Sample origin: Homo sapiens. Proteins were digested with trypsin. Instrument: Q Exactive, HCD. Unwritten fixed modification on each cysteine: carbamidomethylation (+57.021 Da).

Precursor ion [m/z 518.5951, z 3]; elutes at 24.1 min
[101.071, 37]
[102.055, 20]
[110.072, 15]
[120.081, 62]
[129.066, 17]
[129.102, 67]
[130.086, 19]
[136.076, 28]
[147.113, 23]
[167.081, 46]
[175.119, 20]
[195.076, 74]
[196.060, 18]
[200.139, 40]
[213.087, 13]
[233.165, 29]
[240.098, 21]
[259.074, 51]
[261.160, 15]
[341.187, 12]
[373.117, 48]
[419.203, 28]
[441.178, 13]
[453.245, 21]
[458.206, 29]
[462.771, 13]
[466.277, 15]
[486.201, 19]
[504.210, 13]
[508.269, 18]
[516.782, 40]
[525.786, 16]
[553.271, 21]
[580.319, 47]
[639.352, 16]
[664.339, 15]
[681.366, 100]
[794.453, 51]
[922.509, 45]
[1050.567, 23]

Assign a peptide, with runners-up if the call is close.
EM[Oxidation]NIQQLTNYRK
P(correct): 99%
Also possible: none

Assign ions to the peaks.
| m/z | ion |
|---|---|
| 101.07 | imm Q |
| 102.06 | a1 |
| 129.10 | y1-18 |
| 130.09 | y1-17 |
| 136.08 | imm Y |
| 147.11 | y1 |
| 213.09 | b2-64 |
| 259.07 | b2-18 |
| 341.19 | y5^2 |
| 373.12 | b3-18 |
| 453.25 | y7-17^2 |
| 466.28 | y3 |
| 486.20 | b4-18 |
| 504.21 | b4 |
| 516.78 | y8-18^2 |
| 525.79 | y8^2 |
| 580.32 | y4 |
| 639.35 | y10^2 |
| 664.34 | y5-17 |
| 681.37 | y5 |
| 794.45 | y6 |
| 922.51 | y7 |
| 1050.57 | y8 |

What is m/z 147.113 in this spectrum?
m/z 147.113, ion y1, the last residue (K), charge 1+.

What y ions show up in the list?
y1, y3, y4, y5, y6, y7, y8 and y10.

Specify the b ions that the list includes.
b4.

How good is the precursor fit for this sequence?
Compared with the calculated m/z (518.5962), the error amounts to -2.1 ppm.